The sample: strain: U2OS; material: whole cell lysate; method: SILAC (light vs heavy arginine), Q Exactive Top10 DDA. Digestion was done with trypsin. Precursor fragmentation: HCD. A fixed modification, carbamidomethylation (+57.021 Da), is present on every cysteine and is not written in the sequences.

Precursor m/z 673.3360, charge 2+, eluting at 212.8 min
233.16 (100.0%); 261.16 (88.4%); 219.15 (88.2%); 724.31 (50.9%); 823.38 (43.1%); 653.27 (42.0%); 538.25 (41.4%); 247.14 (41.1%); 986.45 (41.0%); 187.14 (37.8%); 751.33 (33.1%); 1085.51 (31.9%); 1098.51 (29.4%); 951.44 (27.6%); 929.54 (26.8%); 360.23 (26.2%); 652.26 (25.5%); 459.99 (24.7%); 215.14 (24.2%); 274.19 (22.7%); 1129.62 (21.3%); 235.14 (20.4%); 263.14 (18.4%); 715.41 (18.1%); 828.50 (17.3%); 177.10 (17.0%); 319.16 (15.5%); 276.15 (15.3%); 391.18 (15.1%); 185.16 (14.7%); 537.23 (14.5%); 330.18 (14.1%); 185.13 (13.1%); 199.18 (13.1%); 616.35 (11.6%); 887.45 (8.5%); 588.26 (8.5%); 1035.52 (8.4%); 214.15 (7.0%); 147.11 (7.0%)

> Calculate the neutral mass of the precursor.
Result 1344.657 Da; calc: (m/z − 1.00728) × 2.

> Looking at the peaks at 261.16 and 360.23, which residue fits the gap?
The gap comes to 99.07. The residue that fits is valine (V), residue mass 99.07.

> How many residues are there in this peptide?
11 residues.

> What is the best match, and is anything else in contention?
FLVYVAN(+0.98)FDEK (confidence 99%)

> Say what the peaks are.
* 147.11 = y1
* 233.16 = a2
* 235.14 = VY-CO internal
* 261.16 = b2
* 263.14 = VY internal
* 276.15 = y2
* 360.23 = b3
* 391.18 = y3
* 538.25 = y4
* 653.27 = y5
* 724.31 = y6
* 823.38 = y7
* 986.45 = y8
* 1085.51 = y9

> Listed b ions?
b2 and b3.